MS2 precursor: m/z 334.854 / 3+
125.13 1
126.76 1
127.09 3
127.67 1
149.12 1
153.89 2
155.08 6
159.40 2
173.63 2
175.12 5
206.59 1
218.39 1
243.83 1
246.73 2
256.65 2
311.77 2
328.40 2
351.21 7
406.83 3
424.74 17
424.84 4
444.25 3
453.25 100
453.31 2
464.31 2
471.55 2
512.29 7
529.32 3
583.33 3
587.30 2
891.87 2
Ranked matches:
#1 PGFTAPTRR (0.99)
Chemical formula: C44H71N15O12 | Bonds covered: 5 of 8 | Protein match: Protein ISD11 (ISD11, Q6Q560) | Location: 2-10 | Species: Saccharomyces cerevisiae
Peak identities: 453.25 is y8^2 | 424.74 is y7^2 | 512.29 is y4-NH3 | 351.21 is y6^2 | 155.08 is b2 | 175.12 is y1 | 529.32 is y4 | 127.09 is a2 | 444.25 is y8-H2O^2 | 583.33 is y5-NH3 | 256.65 is y4-NH3^2

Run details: Origin (species): Saccharomyces cerevisiae. The study maps lysine succinylation of proteins in purified mitochondria of Saccharomyces cerevisiae. Mitoplasts from wild type and an LSC1 deletion strain (succinyl-CoA ligase subunit) were analysed in biological triplicates, with anti-succinyllysine enrichment and a protein background aliquot. Cleavage enzyme: trypsin. Instrument = LTQ Orbitrap Elite; fragmentation = HCD.